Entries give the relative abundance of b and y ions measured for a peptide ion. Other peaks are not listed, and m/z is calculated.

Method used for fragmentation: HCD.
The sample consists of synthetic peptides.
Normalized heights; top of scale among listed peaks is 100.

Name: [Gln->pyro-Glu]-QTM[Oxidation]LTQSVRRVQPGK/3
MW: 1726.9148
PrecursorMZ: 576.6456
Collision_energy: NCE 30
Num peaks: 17
147.113 12 y1
204.134 2 y2
213.087 3 b2
301.187 11 y3
360.122 32 b3
420.762 1 y7 2+
470.296 1 y8 2+
473.206 3 b4
513.812 11 y9 2+
574.254 6 b5
577.841 35 y10 2+
628.365 100 y11 2+
650.346 1 b11 2+
684.907 60 y12 2+
714.375 15 b12 2+
758.425 6 y13 2+
791.412 15 b14 2+

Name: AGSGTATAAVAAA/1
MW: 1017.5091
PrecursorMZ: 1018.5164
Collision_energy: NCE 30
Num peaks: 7
374.167 30 b5
445.204 30 b6
546.252 24 b7
617.289 85 b8
688.326 100 b9
787.394 61 b10
858.432 28 b11

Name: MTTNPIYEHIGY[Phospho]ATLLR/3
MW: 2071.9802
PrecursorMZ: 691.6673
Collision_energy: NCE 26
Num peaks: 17
175.119 2 y1
233.095 12 b2
401.287 2 y3
448.186 5 b4
562.287 6 y9 2+
626.808 2 y10 2+
708.340 16 y11 2+
764.882 9 y12 2+
813.408 100 y13 2+
816.402 2 y6
870.429 25 y14 2+
873.423 9 y7
920.953 45 y15 2+
971.477 21 y16 2+
986.507 5 y8
1123.566 2 y9
1252.609 2 y10

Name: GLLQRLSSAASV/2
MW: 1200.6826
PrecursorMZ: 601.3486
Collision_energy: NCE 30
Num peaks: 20
118.086 25 y1
171.113 14 b2
205.118 100 y2
276.155 8 y3
284.197 10 b3
384.740 4 b7 2+
428.256 5 b8 2+
463.775 11 b9 2+
499.293 8 b10 2+
542.809 10 b11 2+
568.357 11 b5
681.441 11 b6
768.473 19 b7
790.442 8 y8
855.505 16 b8
918.500 13 y9
926.542 55 b9
997.579 81 b10
1031.584 9 y10
1084.611 19 b11

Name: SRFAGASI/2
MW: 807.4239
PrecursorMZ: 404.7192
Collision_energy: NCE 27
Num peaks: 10
132.102 64 y1
219.134 51 y2
244.140 5 b2
295.656 3 b6 2+
339.172 3 b7 2+
391.209 3 b3
462.246 10 b4
519.267 24 b5
590.305 100 b6
677.337 95 b7

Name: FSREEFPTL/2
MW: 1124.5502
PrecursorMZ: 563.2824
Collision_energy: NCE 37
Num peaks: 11
132.102 10 y1
233.150 10 y2
325.151 2 b5 2+
330.202 13 y3
391.209 6 b3
447.211 2 b7 2+
520.251 7 b4
649.294 100 b5
796.362 80 b6
978.489 2 y8
994.463 4 b8

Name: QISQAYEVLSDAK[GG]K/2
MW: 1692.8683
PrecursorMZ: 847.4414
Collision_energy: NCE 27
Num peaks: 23
147.113 4 y1
242.150 41 b2
329.182 21 b3
389.251 30 y2
457.241 9 b4
460.288 41 y3
528.278 21 b5
575.315 29 y4
662.347 83 y5
683.354 4 y11 2+
691.341 6 b6
726.870 11 y12 2+
775.431 93 y6
783.412 6 y13 2+
820.384 11 b7
874.499 69 y7
919.452 15 b8
1003.542 78 y8
1032.536 7 b9
1166.605 100 y9
1237.642 66 y10
1365.701 16 y11
1452.733 85 y12

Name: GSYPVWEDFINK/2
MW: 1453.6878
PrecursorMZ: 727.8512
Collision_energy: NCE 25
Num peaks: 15
147.113 2 y1
261.156 6 y2
308.124 4 b3
374.240 2 y3
405.177 4 b4
504.245 3 b5
521.308 3 y4
574.293 100 y9 2+
636.335 4 y5
655.824 23 y10 2+
690.325 2 b6
765.378 9 y6
951.457 23 y7
1050.526 6 y8
1147.578 32 y9

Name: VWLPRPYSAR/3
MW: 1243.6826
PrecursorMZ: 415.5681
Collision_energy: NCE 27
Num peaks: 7
175.119 3 y1
286.155 14 b2
375.206 1 y6 2+
423.733 48 y7 2+
480.275 100 y8 2+
573.314 71 y9 2+
593.304 5 y5

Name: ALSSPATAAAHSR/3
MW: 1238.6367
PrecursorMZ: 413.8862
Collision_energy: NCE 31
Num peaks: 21
175.119 12 y1
185.128 37 b2
200.109 4 y3 2+
235.627 2 y4 2+
262.151 11 y2
271.146 6 y5 2+
272.160 4 b3
306.664 4 y6 2+
357.188 17 y7 2+
359.193 1 b4
392.707 11 y8 2+
399.210 18 y3
441.233 100 y9 2+
470.247 32 y4
484.749 11 y10 2+
528.265 5 y11 2+
541.284 54 y5
612.321 52 y6
713.369 84 y7
784.406 43 y8
881.459 25 y9

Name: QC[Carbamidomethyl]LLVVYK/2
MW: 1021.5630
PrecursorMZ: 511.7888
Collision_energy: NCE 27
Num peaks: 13
147.113 40 y1
289.096 19 b2
310.176 82 y2
367.744 3 y6 2+
402.181 4 b3
409.245 96 y3
508.313 100 y4
515.265 4 b4
614.333 3 b5
621.397 81 y5
713.401 2 b6
734.481 88 y6
894.512 14 y7